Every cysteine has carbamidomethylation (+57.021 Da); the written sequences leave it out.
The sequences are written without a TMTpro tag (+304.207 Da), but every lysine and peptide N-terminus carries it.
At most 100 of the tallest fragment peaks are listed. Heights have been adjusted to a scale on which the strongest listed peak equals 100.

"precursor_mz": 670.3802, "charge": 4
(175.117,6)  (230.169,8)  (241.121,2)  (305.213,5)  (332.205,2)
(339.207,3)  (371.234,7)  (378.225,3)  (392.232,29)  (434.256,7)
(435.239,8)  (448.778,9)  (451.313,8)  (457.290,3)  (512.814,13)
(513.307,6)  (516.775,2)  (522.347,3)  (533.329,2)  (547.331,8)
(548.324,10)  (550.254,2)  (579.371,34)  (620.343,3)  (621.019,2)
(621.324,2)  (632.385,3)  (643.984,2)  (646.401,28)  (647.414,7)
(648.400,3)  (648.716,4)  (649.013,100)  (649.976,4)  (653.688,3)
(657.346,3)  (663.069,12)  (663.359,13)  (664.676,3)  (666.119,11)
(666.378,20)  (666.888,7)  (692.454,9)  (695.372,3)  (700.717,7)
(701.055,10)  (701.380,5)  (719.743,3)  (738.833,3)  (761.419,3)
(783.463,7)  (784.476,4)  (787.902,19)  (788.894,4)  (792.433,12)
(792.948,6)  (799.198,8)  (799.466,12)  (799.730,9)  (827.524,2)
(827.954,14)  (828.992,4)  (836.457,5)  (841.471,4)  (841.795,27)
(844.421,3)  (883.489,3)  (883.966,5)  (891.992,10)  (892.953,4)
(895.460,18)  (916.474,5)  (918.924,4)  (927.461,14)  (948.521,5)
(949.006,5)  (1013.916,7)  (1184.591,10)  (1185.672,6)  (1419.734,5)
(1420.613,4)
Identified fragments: none
Peptide call: no confident match

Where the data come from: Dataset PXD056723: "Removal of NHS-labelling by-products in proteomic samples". Species in the dataset: Homo sapiens and Bos taurus. Sample details: strain: Expi293; material: cell line tryptic peptides; treatment: Tris quench. Digestion: trypsin. Measured on Orbitrap Ascend (HCD).